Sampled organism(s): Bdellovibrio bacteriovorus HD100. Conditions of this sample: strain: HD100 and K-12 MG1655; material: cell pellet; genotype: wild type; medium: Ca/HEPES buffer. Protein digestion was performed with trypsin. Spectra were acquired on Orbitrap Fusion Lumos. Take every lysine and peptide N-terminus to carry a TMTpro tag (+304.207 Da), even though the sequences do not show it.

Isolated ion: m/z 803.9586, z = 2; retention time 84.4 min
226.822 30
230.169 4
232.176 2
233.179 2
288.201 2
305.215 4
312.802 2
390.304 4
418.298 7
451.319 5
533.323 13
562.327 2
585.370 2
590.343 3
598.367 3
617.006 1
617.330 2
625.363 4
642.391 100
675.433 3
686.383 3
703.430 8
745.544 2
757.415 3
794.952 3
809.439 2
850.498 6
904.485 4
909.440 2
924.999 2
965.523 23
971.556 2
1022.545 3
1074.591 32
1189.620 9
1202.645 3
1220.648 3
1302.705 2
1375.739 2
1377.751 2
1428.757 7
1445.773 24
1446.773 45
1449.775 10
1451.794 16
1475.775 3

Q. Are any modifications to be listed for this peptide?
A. None to report.

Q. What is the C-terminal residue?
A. R = arginine.

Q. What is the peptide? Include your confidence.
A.
#1 LDGLFDGPTVIR 99%

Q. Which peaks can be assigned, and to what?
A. y2 at 288.201 | tag ion at 305.215 | a1 at 390.304 | b1 at 418.298 | b2 at 533.323 | y5 at 585.370 | b3 at 590.343 | y6-NH3 at 625.363 | y6 at 642.391 | a4 at 675.433 | b4 at 703.430 | y7 at 757.415 | p-H2O(2+) at 794.952 | b5 at 850.498 | y8 at 904.485 | b6 at 965.523 | b7 at 1022.545 | y10 at 1074.591 | y11 at 1189.620 | b9-H2O at 1202.645 | b9 at 1220.648

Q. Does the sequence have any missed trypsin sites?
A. No.

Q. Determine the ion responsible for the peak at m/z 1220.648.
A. At m/z 1220.648 the ion is b9, which denotes the first 9 residues (LDGLFDGPT), charge 1+.